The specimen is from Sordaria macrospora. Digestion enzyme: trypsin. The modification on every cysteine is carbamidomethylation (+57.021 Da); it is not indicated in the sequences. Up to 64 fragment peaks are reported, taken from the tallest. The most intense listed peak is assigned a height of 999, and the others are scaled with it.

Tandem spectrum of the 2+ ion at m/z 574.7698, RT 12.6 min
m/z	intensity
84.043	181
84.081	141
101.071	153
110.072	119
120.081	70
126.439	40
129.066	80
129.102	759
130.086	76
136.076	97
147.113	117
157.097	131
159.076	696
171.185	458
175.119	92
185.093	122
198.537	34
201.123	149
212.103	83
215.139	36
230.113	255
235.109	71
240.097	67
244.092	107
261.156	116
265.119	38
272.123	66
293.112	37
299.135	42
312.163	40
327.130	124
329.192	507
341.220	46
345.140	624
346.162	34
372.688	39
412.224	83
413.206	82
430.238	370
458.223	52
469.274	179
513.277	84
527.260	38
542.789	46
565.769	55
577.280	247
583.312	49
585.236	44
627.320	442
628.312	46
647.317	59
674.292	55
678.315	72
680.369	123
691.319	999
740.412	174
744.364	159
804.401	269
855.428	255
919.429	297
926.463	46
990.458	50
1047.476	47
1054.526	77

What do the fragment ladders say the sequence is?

From precursor m/z 574.7698 and charge 2+, the neutral mass comes to 1147.525 Da.

From the C-terminus, the y series, with water plus one proton (19.018) as its origin:
y1 175.119: +156.101 = R
y3 329.192: +154.073 = a mass that would fit G + P
y4 430.238: +101.046 = T
y5 577.280: +147.042 = M(+15.99)
y6 691.319: +114.039 = N
y7 804.401: +113.082 = L/I
y8 919.429: +115.028 = D
y9 990.458: +71.029 = A
MH+ minus the last y ion: 158.07 = a mass that would fit A + S, or G + T

Starting from a proton (1.007), the b series reads from the N-terminus:
b2 159.076: +158.069 = a mass that would fit A + S, or G + T
b3 230.113: +71.037 = A
b4 345.140: +115.027 = D
b5 458.223: +113.083 = L/I

Together the steps give [158.069 Da]ADLNM(ox)T[154.073 Da]R, with each open stretch written as its mass. Mass does not tell L from I, so L stands for either.

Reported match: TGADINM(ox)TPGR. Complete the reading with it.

158.069 = TG (calculated 158.069)
154.073 = PG (calculated 154.074)
Calculated mass 1147.529 Da; observed 1147.525 Da.

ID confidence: high
Identified fragments:
y1+: 175.119
y3+: 329.192
y4+: 430.238
y5+: 577.280
y6+: 691.319
y6++: 346.162
y7+: 804.401
y8+: 919.429
y9+: 990.458
b2+: 159.076
b3+: 230.113
b4+: 345.140
b5+: 458.223
y3-NH3+: 312.163
y5-CH4SO+: 513.277
y6-CH4SO+: 627.320
y6-NH3+: 674.292
y8-CH4SO+: 855.428
y9-CH4SO+: 926.463
b3-H2O+: 212.103
b4-H2O+: 327.130
precursor-H2O++: 565.769
internal-GA-CO: 101.071
internal-GA: 129.066
internal-GAD: 244.092